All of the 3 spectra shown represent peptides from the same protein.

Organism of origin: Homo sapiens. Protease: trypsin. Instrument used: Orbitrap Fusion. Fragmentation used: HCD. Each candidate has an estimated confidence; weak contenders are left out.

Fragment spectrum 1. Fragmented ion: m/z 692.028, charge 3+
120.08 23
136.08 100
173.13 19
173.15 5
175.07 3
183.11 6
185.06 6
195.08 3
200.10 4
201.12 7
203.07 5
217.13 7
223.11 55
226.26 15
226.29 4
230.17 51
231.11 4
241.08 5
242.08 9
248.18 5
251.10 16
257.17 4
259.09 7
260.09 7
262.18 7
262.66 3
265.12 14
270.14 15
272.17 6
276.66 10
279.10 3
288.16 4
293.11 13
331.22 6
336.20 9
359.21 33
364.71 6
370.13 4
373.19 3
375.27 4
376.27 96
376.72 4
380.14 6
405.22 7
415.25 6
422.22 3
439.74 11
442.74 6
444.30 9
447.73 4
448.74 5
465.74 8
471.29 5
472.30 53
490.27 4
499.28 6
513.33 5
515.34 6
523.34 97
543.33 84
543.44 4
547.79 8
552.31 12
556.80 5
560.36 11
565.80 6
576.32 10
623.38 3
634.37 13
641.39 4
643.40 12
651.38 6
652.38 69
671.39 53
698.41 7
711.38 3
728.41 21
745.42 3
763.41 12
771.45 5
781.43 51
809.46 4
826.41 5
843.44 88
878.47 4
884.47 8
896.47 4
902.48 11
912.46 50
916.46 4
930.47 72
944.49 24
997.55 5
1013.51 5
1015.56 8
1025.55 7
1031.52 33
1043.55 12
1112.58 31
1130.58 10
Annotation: 120.08 = F immonium, 136.08 = Y immonium, 173.13 = int(SI-CO), 175.07 = int(DS-CO), 183.11 = int(SI-H2O), 185.06 = int(DS-H2O), 200.10 = int(AQ), 201.12 = int(SI), 203.07 = int(DS), 223.11 = int(SY-CO), 230.17 = cleaved tag, 241.08 = int(EE-H2O), 242.08 = int(GDS-H2O), 251.10 = int(SY), 259.09 = int(EE), 260.09 = int(GDS), 262.18 = y2 2+, 265.12 = int(YE-CO), 270.14 = int(SIS-H2O), 288.16 = int(SIS), 293.11 = int(YE), 331.22 = a1, 359.21 = b1, 376.27 = y1, 380.14 = int(SYE), 444.30 = a2, 472.30 = b2, 515.34 = a3, 523.34 = y2, 543.33 = b3, 634.37 = y3-H2O, 643.40 = a4, 652.38 = y3, 671.39 = b4, 711.38 = b5-NH3, 728.41 = b5, 763.41 = y4-H2O, 781.43 = y4, 826.41 = b6-NH3, 843.44 = b6, 902.48 = a7, 912.46 = b7-H2O, 930.47 = b7, 944.49 = y5, 1013.51 = y6-H2O, 1015.56 = a8, 1025.55 = b8-H2O, 1031.52 = y6, 1043.55 = b8, 1112.58 = b9-H2O, 1130.58 = b9
Best hit: (+229.16)-EIAQGDSISYEEFK(+229.16)
Confidence: near certain, 99%
Not ruled out: none in contention

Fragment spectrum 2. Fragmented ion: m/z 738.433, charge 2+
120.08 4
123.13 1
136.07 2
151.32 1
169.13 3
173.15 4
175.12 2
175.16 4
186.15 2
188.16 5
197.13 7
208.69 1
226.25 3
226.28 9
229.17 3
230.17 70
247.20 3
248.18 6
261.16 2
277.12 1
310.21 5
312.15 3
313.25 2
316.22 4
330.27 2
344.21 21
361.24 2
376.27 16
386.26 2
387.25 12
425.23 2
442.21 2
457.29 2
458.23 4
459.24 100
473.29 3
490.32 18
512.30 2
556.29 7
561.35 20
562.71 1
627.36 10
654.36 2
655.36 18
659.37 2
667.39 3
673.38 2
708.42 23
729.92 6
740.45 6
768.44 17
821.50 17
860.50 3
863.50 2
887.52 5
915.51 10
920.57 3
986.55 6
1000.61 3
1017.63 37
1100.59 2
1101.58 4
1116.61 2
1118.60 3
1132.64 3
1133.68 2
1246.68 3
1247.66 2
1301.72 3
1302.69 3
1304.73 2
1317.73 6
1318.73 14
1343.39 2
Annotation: 120.08 = F immonium, 169.13 = int(PV-CO), 197.13 = int(PV), 230.17 = cleaved tag, 261.16 = int(LF), 310.21 = int(PVL), 312.15 = int(DPV), 316.22 = a1, 344.21 = b1, 376.27 = y1, 425.23 = int(DPVL), 442.21 = b2-NH3, 459.24 = b2, 473.29 = y2-NH3, 490.32 = y2, 556.29 = b3, 561.35 = y3, 627.36 = a4, 655.36 = b4, 708.42 = y4, 729.92 = prec-NH3 2+, 740.45 = a5, 768.44 = b5, 821.50 = y5, 887.52 = a6, 915.51 = b6, 920.57 = y6, 986.55 = b7, 1017.63 = y7, 1100.59 = b8, 1132.64 = y8
Best hit: (+229.16)-NDPVLFANK(+229.16)
Confidence: near certain, 99%
Not ruled out: none in contention

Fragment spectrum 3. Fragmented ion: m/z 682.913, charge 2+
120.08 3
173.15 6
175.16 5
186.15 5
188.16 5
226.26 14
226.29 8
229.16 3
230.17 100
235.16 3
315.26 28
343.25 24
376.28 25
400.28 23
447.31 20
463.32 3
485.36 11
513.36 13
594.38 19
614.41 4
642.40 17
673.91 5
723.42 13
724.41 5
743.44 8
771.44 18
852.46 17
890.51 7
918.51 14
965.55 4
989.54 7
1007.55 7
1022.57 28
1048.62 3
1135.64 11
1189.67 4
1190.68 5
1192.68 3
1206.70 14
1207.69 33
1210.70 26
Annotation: 120.08 = F immonium, 230.17 = cleaved tag, 315.26 = a1, 343.25 = b1, 376.28 = y1, 400.28 = b2, 447.31 = y2, 485.36 = a3, 513.36 = b3, 594.38 = y3, 614.41 = a4, 642.40 = b4, 673.91 = prec-H2O 2+, 723.42 = y4, 743.44 = a5, 771.44 = b5, 852.46 = y5, 890.51 = a6, 918.51 = b6, 965.55 = y6, 989.54 = b7, 1022.57 = y7
Best hit: (+229.16)-IGIEEFAK(+229.16)
Confidence: near certain, 99%
Not ruled out: none in contention

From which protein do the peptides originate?
Lysophosphatidylcholine acyltransferase 2 (LPCAT2, Q7L5N7).

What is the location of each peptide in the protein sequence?
NDPVLFANK (297-305), IGIEEFAK (379-386), EIAQGDSISYEEFK (474-487).

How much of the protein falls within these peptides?
6% (31 of 544 residues).